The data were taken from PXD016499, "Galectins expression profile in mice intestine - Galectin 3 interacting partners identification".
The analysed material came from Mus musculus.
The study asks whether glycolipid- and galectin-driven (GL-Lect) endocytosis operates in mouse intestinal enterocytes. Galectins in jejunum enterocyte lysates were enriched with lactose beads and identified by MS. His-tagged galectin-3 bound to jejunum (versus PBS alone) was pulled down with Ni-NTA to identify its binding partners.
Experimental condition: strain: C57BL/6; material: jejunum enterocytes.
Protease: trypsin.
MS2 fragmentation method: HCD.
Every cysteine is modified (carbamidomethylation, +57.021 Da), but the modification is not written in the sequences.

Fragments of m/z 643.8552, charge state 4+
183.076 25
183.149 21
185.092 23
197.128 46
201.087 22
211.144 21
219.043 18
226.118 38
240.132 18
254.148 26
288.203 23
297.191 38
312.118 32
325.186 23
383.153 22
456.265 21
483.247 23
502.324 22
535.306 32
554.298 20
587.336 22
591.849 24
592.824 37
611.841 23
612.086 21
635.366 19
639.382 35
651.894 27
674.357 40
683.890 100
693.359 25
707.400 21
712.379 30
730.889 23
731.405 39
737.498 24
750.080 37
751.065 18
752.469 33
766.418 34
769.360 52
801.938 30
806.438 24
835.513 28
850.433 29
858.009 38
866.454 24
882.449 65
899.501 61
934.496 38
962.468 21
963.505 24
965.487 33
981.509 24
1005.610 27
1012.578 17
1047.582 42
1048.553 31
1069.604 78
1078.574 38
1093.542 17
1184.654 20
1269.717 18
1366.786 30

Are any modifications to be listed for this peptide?
Yes, as follows: oxidation on M19.

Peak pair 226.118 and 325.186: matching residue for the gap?
Observed difference: 99.068. Matching residue: valine (V). Residue mass: 99.068.

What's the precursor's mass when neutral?
It comes to 2571.392 Da, via (m/z − 1.00728) × 4.

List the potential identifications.
AGPVLSVSHGMGIPSIGIM[Oxidation]LHELIK
Posterior probability: 99%

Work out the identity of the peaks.
y4 (502.324); y5 (639.382); y6 (752.469); y7 (899.501); y8 (1012.578); y9 (1069.604); y9^2 (535.306); y10^2 (591.849); y11 (1269.717); y11^2 (635.366); y12 (1366.786); y12^2 (683.890); y12^3 (456.265); y20^3 (712.379); y21^3 (750.080); y23^4 (611.841); b3 (226.118); b4 (325.186); b12 (1093.542); y9-64 (1005.610); y12-64^2 (651.894); a4 (297.191); internal GPV (254.148); y23^4 M+1 (612.086)
Probably co-isolated: EAEAAIYHLQLFEELR, charge 3, m/z 644.67; its peaks: b2 (201.087); y2 (288.203); y5 (693.359); y6 (806.438); y7 (934.496); y8 (1047.582)